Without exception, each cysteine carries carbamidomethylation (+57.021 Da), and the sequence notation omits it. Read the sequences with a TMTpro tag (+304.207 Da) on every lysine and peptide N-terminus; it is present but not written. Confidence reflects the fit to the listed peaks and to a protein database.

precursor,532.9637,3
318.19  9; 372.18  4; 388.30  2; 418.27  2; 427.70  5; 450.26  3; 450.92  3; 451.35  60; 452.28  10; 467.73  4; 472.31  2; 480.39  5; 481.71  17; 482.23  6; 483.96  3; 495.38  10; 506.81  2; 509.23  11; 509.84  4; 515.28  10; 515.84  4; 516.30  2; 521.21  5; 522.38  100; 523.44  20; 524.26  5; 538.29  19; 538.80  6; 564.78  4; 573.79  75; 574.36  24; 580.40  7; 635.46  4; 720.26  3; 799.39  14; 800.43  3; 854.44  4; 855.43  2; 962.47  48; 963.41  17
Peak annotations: 451.35: y1, 522.38: y2, 635.46: y3, 318.19: y3(2+), 799.39: b4, 962.47: b5, 481.71: b5(2+), 538.29: b6(2+), 573.79: b7(2+), 452.28: y1 13C, 523.44: y2 13C, 800.43: b4 13C, 963.41: b5 13C
Leading candidate: YTDDYIAK
Posterior probability: 99%
Monoisotopic mass: 1595.8692 Da; Error: +0.0 ppm; Share of listed intensity explained: 74%; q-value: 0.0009; From protein: Beta-galactosidase (KY5_7374, A0A291QLF4); Residues: 801-808; Taxon: Streptomyces formicae; Observed mass: 1595.869 Da; Stretches of unproven order: Y1-D4

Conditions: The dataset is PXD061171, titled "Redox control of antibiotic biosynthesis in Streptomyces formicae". Sampled organism(s): Streptomyces formicae. Recorded for this sample: material: whole-cell biomass; medium: SFM agar; time: 5 days growth. The enzyme used for digestion was trypsin. The peptide ions were fragmented by CID; the mass spectrometer was Orbitrap Eclipse. Fragment masses are of low resolution, good to about 0.5 m/z.